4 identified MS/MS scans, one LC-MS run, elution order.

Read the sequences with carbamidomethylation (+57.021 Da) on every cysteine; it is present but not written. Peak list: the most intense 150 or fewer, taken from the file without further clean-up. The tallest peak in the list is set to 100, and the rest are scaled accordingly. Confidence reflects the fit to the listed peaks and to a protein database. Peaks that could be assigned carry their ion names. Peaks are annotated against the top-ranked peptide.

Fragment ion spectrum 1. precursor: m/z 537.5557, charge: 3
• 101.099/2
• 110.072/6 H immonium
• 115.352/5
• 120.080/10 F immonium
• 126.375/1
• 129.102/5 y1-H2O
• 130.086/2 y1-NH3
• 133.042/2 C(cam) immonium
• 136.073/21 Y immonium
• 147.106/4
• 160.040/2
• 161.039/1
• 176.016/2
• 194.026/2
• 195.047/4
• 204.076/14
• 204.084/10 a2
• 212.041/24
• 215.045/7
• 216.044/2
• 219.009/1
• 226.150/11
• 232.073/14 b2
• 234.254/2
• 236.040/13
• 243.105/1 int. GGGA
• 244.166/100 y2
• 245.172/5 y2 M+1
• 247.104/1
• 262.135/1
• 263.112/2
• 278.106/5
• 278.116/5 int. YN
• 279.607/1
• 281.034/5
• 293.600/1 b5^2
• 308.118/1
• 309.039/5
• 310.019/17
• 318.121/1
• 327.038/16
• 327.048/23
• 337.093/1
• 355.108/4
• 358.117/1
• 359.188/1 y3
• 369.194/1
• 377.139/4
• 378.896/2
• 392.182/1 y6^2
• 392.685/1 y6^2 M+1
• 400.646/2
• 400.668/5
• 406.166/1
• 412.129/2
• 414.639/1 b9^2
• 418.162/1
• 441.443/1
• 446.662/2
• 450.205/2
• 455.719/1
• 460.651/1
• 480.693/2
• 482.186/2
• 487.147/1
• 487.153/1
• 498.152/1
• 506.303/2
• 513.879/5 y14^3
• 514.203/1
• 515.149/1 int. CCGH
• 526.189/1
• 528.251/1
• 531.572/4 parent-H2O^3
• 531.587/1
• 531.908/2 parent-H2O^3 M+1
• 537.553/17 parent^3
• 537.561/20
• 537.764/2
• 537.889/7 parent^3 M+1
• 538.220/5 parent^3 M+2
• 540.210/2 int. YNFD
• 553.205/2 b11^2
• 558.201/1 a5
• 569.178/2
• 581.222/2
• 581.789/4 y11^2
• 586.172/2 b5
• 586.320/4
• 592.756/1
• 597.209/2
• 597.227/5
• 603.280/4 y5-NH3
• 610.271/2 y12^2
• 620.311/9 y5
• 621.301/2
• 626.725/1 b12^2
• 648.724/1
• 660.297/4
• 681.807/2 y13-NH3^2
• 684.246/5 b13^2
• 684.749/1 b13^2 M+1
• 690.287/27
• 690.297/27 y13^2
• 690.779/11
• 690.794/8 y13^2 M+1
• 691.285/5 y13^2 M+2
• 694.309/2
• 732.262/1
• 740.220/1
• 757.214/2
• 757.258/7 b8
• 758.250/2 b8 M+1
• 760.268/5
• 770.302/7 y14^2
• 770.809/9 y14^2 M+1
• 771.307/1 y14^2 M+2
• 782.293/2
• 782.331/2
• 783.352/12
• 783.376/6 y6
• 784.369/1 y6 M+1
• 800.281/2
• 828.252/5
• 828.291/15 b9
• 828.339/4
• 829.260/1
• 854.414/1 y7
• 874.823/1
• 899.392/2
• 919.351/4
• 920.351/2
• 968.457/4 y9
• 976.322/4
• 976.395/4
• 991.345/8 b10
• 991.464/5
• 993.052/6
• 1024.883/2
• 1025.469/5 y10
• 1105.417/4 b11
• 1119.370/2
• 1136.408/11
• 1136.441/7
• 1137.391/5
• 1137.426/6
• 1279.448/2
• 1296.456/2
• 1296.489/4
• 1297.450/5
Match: ACCGHGGGAYNFDPK
Chance of being right: 0.99
Mass error: +3.1 ppm

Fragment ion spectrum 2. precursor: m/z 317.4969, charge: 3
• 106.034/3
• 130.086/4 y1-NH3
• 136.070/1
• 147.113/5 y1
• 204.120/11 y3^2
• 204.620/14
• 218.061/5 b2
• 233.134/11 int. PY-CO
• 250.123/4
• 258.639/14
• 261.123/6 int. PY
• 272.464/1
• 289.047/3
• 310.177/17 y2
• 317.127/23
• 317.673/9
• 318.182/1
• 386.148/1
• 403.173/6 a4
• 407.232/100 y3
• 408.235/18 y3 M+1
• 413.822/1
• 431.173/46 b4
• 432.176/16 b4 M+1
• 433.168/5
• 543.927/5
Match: CGVNIPYK
Chance of being right: 0.99
Mass error: -0.3 ppm

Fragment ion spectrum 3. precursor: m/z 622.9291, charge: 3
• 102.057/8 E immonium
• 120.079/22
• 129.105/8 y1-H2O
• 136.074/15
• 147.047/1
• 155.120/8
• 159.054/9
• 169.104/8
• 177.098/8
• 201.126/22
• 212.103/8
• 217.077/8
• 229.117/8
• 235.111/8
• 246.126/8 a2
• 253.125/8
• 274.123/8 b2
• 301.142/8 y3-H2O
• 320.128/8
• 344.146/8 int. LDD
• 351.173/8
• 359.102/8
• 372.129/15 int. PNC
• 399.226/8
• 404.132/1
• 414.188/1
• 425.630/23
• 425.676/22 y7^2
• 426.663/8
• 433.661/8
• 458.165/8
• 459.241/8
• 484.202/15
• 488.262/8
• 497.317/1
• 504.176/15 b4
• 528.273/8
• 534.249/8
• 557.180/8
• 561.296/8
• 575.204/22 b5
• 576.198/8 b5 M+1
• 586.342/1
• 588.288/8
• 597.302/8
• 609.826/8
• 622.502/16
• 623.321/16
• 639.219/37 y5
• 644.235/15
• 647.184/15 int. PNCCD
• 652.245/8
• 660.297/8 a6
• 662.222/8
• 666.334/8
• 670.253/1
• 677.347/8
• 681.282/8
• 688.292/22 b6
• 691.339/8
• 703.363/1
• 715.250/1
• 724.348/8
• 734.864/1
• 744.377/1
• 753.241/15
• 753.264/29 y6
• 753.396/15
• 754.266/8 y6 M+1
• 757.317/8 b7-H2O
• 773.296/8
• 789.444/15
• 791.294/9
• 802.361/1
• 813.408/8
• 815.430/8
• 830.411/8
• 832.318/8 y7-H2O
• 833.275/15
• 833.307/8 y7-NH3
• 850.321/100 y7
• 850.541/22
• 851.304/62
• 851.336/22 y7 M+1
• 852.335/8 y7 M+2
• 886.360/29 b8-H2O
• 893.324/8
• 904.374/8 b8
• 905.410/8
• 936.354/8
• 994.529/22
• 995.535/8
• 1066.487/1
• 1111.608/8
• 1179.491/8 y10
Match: CLDDAISELPNCCDGK
Chance of being right: 0.99
Mass error: +3.3 ppm

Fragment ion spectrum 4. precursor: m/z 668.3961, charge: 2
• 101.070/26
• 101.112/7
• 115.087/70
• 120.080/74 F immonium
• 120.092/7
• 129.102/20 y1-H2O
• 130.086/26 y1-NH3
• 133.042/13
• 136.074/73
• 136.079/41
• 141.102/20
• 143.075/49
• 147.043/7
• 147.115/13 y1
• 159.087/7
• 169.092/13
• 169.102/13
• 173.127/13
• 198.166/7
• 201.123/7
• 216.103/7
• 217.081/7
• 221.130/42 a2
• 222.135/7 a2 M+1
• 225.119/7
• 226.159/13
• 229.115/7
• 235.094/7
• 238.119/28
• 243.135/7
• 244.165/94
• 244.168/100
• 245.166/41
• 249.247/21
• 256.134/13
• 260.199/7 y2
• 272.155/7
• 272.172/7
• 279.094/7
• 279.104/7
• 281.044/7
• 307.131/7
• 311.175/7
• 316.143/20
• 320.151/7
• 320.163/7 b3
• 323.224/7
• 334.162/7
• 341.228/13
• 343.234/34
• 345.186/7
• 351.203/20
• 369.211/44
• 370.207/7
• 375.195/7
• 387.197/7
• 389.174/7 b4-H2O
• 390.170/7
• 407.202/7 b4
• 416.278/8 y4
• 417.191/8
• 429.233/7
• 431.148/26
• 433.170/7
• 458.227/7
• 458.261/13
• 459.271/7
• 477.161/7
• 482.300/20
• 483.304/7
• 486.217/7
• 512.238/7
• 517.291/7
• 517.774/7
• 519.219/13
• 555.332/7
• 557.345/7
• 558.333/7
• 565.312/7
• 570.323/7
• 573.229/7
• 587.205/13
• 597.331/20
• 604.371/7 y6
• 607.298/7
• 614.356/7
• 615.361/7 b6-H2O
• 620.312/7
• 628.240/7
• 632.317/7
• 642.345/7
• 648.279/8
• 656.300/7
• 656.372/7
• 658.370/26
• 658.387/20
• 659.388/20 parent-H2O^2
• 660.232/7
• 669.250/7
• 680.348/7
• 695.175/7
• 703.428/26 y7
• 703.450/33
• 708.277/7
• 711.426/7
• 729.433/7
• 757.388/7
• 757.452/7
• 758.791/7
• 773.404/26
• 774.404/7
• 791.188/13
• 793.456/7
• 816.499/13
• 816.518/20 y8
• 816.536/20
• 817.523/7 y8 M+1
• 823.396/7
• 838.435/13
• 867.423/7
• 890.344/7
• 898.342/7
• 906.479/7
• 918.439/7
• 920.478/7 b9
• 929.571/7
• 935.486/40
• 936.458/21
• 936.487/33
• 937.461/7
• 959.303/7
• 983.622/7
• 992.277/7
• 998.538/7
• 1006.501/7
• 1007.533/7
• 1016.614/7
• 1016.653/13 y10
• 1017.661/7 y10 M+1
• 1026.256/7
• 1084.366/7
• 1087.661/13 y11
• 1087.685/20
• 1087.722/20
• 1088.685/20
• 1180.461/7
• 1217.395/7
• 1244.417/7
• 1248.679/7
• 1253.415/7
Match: TFASLLVSTGVIK
Chance of being right: 0.99
Mass error: -2.5 ppm

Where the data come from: The biological source of the sample is Vitis vinifera. Apoplastic fluid from vacuum-infiltrated leaves; proteins precipitated with ammonium acetate in methanol, separated by 1D gel into two fractions, in-gel trypsin digestion; nanoLC425 Eksigent coupled to a TripleTOF 6600, search against NCBI Vitis vinifera. Experimental condition: material: leaf apoplastic fluid; extract: apoplastic proteins, methanol/ammonium acetate precipitated, in-gel trypsin digest. enzyme=trypsin. What were the spectra measured on? TripleTOF 6600.